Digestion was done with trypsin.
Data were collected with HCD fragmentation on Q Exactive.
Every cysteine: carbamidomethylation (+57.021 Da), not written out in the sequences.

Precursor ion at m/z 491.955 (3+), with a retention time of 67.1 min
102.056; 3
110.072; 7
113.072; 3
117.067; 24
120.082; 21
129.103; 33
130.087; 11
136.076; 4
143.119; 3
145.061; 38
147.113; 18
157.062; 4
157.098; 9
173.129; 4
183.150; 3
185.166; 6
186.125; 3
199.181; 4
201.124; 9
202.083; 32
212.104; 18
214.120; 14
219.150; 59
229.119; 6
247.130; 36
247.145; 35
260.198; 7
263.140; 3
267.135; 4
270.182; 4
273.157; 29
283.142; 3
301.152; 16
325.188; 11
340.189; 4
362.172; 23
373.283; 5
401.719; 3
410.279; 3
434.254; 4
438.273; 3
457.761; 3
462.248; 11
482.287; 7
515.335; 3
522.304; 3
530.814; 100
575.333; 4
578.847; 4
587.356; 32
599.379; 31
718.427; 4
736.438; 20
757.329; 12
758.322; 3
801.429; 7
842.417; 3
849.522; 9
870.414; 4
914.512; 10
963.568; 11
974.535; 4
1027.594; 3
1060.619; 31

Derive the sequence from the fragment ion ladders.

The neutral mass of the precursor (m/z 491.955, 3+) is 1472.843 Da.

The y-ion series, read from the C-terminus, with a start of 19.018 (water plus a proton):
y1 147.113: +128.095 = K
y2 260.198: +113.085 = L/I
y3 373.283: +113.085 = L/I
y5 599.379: +226.096 = perhaps E + P (order unknown)
y6 736.438: +137.059 = H
y7 849.522: +113.084 = L/I
y8 963.568: +114.046 = N
y9 1060.619: +97.051 = P
Beyond the last y ion, up to the whole peptide (MH+): 413.23 = a stretch that the mass alone does not identify

b ions, from the N-terminus, starting at a proton (1.007):
b2 145.061: +144.054 = perhaps G + S (order unknown)
b3 202.083: +57.022 = G
b4 301.152: +99.069 = V

Across the two ladders, b 301.152 to the complement of y 1060.619: 113.09 = L/I

These steps get as far as {144.054}GVLPNLH{226.096}LLK, leaving the gaps open. I and L are not distinguished.

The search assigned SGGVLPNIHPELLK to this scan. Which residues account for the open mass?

144.054: SG, 144.053 by calculation
226.096: PE, 226.095 by calculation
The peptide's calculated mass is 1472.835 Da.

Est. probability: 99%
Annotation:
m/z 530.814: y(9)^2
m/z 145.061: b(2)
m/z 129.103: y(1)-18
m/z 587.356: y(10)^2
m/z 202.083: b(3)
m/z 599.379: y(5)
m/z 1060.619: y(9)
m/z 273.157: a(4)
m/z 117.067: a(2)
m/z 736.438: y(6)
m/z 212.104: int. PN
m/z 147.113: y(1)
m/z 301.152: b(4)
m/z 214.120: int. GGV
m/z 325.188: int. LPN
m/z 963.568: y(8)
m/z 130.087: y(1)-17
m/z 462.248: int. PNIH
m/z 157.098: int. GV
m/z 849.522: y(7)
m/z 260.198: y(2)
m/z 482.287: y(8)^2
m/z 110.072: imm. H
m/z 373.283: y(3)
m/z 340.189: int. PEL
m/z 718.427: y(6)-18
m/z 270.182: int. GVL
m/z 578.847: y(10)-17^2
m/z 102.056: imm. E
m/z 522.304: y(9)-17^2
m/z 438.273: int. LPNI
m/z 283.142: b(4)-18